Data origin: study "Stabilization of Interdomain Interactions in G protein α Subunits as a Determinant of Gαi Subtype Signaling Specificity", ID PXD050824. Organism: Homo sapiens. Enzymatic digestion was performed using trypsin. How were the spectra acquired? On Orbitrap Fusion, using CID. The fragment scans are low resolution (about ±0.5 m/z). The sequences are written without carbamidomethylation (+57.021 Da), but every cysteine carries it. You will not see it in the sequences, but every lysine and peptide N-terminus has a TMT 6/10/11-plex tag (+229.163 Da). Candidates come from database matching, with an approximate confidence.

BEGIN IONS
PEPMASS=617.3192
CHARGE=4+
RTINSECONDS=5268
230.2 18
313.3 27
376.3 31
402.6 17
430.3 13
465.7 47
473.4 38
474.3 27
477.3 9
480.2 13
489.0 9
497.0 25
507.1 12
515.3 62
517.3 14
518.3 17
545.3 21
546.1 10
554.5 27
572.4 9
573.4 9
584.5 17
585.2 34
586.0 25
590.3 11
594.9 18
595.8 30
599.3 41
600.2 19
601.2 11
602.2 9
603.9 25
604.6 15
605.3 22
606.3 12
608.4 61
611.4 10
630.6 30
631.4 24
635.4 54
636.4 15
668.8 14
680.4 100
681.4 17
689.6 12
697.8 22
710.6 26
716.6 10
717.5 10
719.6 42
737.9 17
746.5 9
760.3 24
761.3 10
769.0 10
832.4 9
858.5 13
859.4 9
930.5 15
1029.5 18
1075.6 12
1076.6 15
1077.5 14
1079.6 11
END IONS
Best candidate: GCPEDAAVCAVDKN[+0.9840]GSK
How sure: fairly high
Close rivals: none close
Modifications: deamidation on N14 | Theoretical neutral mass: 2465.2499 Da | Error: -0.9 ppm | Backbone bonds with an ion: 6 of 16 | Organism: Homo sapiens | Neutral mass: 2465.248 Da | Residues the ladder does not order: G1-A7, C9-V11, N14-S16
Ion assignments: 376.3 = y1; 465.7 = b7^2; 480.2 = y9^3; 497.0 = y5^2; 515.3 = b8^2; 554.5 = y6^2 or y12-H2O^3; 635.4 = y4; 636.4 = y4 M+1; 680.4 = b11^2; 719.6 = y9^2; 737.9 = b12^2; 769.0 = y10^2; 930.5 = b7; 1029.5 = b8